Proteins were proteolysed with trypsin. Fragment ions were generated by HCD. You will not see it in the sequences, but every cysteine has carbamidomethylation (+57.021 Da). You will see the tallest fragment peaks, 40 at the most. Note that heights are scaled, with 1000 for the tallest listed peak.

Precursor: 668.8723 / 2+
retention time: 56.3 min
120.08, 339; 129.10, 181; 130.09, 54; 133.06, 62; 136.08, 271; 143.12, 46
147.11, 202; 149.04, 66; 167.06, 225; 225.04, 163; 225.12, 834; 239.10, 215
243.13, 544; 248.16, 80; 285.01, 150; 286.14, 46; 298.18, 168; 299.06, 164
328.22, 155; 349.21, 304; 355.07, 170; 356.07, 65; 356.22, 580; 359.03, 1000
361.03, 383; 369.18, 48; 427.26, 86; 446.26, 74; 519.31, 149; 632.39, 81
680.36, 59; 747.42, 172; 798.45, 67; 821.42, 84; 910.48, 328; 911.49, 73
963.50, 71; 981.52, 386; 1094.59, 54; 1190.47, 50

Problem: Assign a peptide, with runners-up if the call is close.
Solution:
- (ac)-SLLAYDLGLTTK (99%)

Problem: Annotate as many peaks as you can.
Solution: 147.11 [y1], 248.16 [y2], 349.21 [y3], 519.31 [y5], 632.39 [y6], 747.42 [y7], 910.48 [y8], 981.52 [y9], 243.13 [b2], 356.22 [b3], 427.26 [b4], 129.10 [y1-H2O], 130.09 [y1-NH3], 963.50 [y9-H2O], 225.12 [b2-H2O], 328.22 [a3], 286.14 [int DLG], 136.08 [imm. Y]

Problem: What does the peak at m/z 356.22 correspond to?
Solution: At m/z 356.22: b3, corresponding to the first 3 residues (SLL), charge 1+.

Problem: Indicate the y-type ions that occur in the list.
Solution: y1, y2, y3, y5, y6, y7, y8 and y9.